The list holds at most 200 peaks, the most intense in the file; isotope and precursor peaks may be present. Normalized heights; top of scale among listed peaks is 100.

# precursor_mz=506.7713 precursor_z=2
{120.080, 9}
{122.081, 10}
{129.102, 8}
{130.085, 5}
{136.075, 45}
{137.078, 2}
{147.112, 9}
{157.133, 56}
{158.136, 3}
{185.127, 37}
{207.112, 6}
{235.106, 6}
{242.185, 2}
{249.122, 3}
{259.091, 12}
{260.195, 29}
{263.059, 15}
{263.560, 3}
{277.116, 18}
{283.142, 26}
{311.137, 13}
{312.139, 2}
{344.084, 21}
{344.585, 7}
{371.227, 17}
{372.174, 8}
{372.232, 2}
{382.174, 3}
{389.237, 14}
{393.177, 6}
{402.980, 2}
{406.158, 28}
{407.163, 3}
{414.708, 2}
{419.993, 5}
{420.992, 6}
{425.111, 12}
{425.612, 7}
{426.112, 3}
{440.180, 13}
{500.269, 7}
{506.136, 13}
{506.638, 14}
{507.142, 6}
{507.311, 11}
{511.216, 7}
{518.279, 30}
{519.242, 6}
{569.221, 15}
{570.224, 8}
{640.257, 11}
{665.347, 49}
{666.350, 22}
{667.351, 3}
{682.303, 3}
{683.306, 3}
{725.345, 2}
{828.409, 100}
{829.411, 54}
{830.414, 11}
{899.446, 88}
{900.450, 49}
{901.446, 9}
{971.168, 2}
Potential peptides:
* IAYFEELK: secure, 99%
Calculated mass: 1011.5277 Da | Mass error: +0.3 ppm | Intensity explained: 84% | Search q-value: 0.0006 | From protein: threonine--tRNA ligase (SS50377_10888, V6LW53) | Taxon: Spironucleus salmonicida | Observed mass: 1011.528 Da | Residues the ladder does not order: none
Fragment matches: 120.080 is imm(F) | 129.102 is y1-H2O+ | 130.085 is y1-NH3+ | 136.075 is imm(Y) | 137.078 is imm(Y) isotope | 147.112 is y1+ | 157.133 is a2+ | 158.136 is a2+ isotope | 185.127 is b2+ | 207.112 is int AY-CO | 235.106 is int AY | 242.185 is y2-H2O+ | 249.122 is int FE-CO | 259.091 is int EE | 260.195 is y2+ | 277.116 is int FE | 283.142 is int YF-CO | 311.137 is int YF | 312.139 is int YF isotope | 371.227 is y3-H2O+ | 372.174 is int EEL | 372.232 is y3-H2O+ isotope | 382.174 is int AYF | 389.237 is y3+ | 406.158 is int FEE | 407.163 is int FEE isotope | 414.708 is y6++ | 440.180 is int YFE | 500.269 is y4-H2O+ | 511.216 is int AYFE | 518.279 is y4+ | 519.242 is int FEEL | 569.221 is int YFEE | 570.224 is int YFEE isotope | 665.347 is y5+ | 666.350 is y5+ isotope | 667.351 is y5+ 2nd isotope | 828.409 is y6+ | 829.411 is y6+ isotope | 830.414 is y6+ 2nd isotope | 899.446 is y7+ | 900.450 is y7+ isotope | 901.446 is y7+ 2nd isotope

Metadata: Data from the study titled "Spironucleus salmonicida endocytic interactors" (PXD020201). Taxonomy: Spironucleus salmonicida. Experimental condition: extract: native anti-HA co-immunoprecipitation eluate. Digested with trypsin. Instrument for these spectra: Orbitrap Fusion Lumos.